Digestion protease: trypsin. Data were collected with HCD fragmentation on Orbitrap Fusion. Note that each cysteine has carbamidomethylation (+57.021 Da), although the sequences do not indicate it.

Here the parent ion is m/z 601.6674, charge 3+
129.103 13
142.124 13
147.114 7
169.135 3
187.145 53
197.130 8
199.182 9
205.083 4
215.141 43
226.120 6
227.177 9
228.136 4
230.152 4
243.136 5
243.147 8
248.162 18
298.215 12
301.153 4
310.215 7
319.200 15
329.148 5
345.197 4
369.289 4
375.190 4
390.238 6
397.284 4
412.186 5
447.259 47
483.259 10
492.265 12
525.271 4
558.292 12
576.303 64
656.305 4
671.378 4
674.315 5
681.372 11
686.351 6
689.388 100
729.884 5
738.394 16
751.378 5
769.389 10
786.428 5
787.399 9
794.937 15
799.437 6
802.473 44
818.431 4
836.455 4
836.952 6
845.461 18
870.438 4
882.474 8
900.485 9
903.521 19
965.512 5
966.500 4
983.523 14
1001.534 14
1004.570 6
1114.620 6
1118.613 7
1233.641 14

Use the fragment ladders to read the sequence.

Precursor: m/z 601.6674; charge: 3+; neutral mass: 1801.980 Da.

Starting from water plus a proton (19.018), the y series reads from the C-terminus:
y1 147.114: +128.096 = K
y2 248.162: +101.048 = T
y3 319.200: +71.038 = A
y4 390.238: +71.038 = A
y5 447.259: +57.021 = G
y6 576.303: +129.044 = E
y7 689.388: +113.085 = L/I
y8 802.473: +113.085 = L/I
y9 903.521: +101.048 = T
y10 1004.570: +101.049 = T
y11 1118.613: +114.043 = N
y12 1233.641: +115.028 = D
Mass difference, last y ion to MH+: 569.35 = an open gap

b ladder from the N-terminus, baseline proton = 1.007:
b2 215.141: +214.134 = a mass that would fit L/I + T
b ion 799.437: +584.296 = an open gap
b ion 900.485: +101.048 = T
b ion 1001.534: +101.049 = T
b ion 1114.620: +113.086 = L/I

The complement of y 1233.641 lies 355.21 from b 215.141: an open gap

Reading, N- to C-terminus: (214.134 Da)(355.21 Da)DNTTLLEGAATK (unresolved stretches are given as masses). L is written for L/I.

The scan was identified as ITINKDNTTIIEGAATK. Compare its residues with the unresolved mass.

Gap 214.134 -> IT (214.132)
Gap 355.21 -> INK (355.222)
Total: 1801.979 Da calculated, 1801.980 Da from the precursor.

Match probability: 0.99
What each peak is:
mz,ion
129.103,y1-H2O
147.114,y1
187.145,a2
197.130,b2-H2O
199.182,int II-CO
215.141,b2
227.177,int II
228.136,int IN
230.152,y2-H2O
243.136,int IE
243.147,int NK
248.162,y2
301.153,int GAAT
310.215,b3-H2O
319.200,y3
329.148,int EGAA
345.197,y7^2
390.238,y4
447.259,y5
492.265,b9-H2O^2
558.292,y6-H2O
576.303,y6
671.378,y7-H2O
681.372,y13^2
689.388,y7
729.884,y14-NH3^2
738.394,y14^2
786.428,y15-NH3^2
794.937,y15^2
799.437,b7
802.473,y8
836.455,y16-H2O^2
836.952,y16-NH3^2
845.461,y16^2
882.474,b8-H2O
900.485,b8
903.521,y9
983.523,b9-H2O
1001.534,b9
1004.570,y10
1114.620,b10
1118.613,y11
1233.641,y12